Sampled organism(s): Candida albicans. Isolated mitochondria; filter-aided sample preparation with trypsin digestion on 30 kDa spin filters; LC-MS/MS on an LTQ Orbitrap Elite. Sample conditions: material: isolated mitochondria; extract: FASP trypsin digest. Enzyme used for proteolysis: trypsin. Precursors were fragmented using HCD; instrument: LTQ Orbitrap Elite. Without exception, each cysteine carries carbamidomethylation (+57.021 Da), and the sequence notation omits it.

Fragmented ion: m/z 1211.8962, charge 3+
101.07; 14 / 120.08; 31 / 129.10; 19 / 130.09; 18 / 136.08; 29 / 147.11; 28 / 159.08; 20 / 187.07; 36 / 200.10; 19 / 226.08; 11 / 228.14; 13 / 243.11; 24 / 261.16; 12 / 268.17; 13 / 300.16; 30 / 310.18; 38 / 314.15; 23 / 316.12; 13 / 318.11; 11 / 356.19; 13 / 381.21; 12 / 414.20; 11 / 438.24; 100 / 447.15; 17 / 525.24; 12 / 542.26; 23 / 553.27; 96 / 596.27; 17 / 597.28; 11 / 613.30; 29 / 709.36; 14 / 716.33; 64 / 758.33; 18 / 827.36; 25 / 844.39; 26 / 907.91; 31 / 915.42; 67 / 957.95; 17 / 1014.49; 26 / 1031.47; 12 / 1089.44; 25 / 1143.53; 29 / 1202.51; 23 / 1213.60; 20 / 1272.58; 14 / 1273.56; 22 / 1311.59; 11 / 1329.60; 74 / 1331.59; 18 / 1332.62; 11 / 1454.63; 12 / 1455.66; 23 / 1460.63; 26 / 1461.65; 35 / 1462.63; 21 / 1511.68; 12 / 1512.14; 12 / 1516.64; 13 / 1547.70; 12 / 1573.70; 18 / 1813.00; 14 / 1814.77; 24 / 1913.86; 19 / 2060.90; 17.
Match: DALNQALSEELDRDEDVFLMGEEVAQYN[+0.9840]GAYK, probability 99%
Mods: deamidation on N28
Molecular formula: C156H237N39O59S
Bonds covered: 22 of 31
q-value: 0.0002
Measured neutral mass: 3632.667 Da
Order not shown by the fragments: D1-A2, S8-D16
Annotated peaks:
101.07; 14 Q immonium / 120.08; 31 F immonium / 129.10; 19 y1-H2O / 130.09; 18 y1-NH3 / 136.08; 29 Y immonium / 147.11; 28 y1 / 159.08; 20 a2 / 187.07; 36 b2 / 200.10; 19 internal-QA / 226.08; 11 none / 228.14; 13 internal-LN / 243.11; 24 internal-NQ / 261.16; 12 internal-FL / 268.17; 13 none / 300.16; 30 b3 / 310.18; 38 y2 / 314.15; 23 internal-NQA / 316.12; 13 internal-GEE / 318.11; 11 internal-MGE / 356.19; 13 internal-LNQ / 381.21; 12 y3 / 414.20; 11 b4 / 438.24; 100 y4 / 447.15; 17 internal-MGEE / 525.24; 12 b5-NH3 / 542.26; 23 b5 / 553.27; 96 y5 / 596.27; 17 b6-NH3 / 597.28; 11 none / 613.30; 29 b6 / 709.36; 14 b7-NH3 / 716.33; 64 y6 / 758.33; 18 none / 827.36; 25 y7-NH3 / 844.39; 26 y7 / 907.91; 31 b16^2 / 915.42; 67 y8 / 957.95; 17 none / 1014.49; 26 y9 / 1031.47; 12 none / 1089.44; 25 none / 1143.53; 29 y10 / 1202.51; 23 none / 1213.60; 20 none / 1272.58; 14 y11 / 1273.56; 22 y22-NH3^2 / 1311.59; 11 y12-H2O / 1329.60; 74 y12 / 1331.59; 18 none / 1332.62; 11 none / 1454.63; 12 y25^2 / 1455.66; 23 none / 1460.63; 26 y13 / 1461.65; 35 none / 1462.63; 21 none / 1511.68; 12 none / 1512.14; 12 none / 1516.64; 13 none / 1547.70; 12 none / 1573.70; 18 y14 / 1813.00; 14 none / 1814.77; 24 b16 / 1913.86; 19 b17 / 2060.90; 17 b18.